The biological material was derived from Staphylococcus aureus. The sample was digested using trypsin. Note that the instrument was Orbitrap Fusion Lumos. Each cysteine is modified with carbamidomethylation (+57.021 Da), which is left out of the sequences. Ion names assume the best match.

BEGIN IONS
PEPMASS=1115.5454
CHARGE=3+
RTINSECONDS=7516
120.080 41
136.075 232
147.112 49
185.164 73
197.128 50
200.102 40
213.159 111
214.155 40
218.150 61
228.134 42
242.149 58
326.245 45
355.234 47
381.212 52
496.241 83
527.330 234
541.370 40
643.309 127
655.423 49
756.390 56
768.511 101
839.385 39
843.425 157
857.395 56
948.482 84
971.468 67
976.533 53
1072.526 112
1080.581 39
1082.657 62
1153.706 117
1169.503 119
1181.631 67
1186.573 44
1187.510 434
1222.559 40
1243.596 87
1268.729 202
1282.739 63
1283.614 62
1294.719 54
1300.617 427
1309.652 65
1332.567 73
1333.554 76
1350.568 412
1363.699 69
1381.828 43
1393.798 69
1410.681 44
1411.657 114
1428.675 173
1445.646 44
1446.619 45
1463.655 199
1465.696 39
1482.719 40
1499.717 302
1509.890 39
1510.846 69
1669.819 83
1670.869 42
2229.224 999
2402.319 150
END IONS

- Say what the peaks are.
  imm(F) (120.080), imm(Y) (136.075), y1 (147.112), internal LV-CO (185.164), internal AQ (200.102), internal LV (213.159), a2 (214.155), y2 (218.150), b2 (242.149), internal LVL (326.245), b3 (355.234), y3 (381.212), y4 (496.241), y5 (643.309), y6 (756.390), b7-H2O (839.385), y7 (843.425), b7 (857.395), y9 (1072.526), b10-H2O (1169.503), y10 (1186.573), b10 (1187.510), y11 (1243.596), y12 (1300.617), b11-H2O (1332.567), b11-NH3 (1333.554), b11 (1350.568), y13-H2O (1410.681), y13-NH3 (1411.657), y13 (1428.675), b12-H2O (1445.646), b12-NH3 (1446.619), b12 (1463.655), y14 (1499.717), y16 (1669.819)

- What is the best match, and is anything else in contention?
  QILEEDENTDYLVLGIAQGGNTQSLFDYAK
Confidence: near certain, 99%
Could also be: nothing close

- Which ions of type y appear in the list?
  y1, y2, y3, y4, y5, y6, y7, y9, y10, y11, y12, y13, y14 and y16.

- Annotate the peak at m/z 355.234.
  The signal at m/z 355.234 is annotated b3: the first 3 residues (QIL), charge 1+.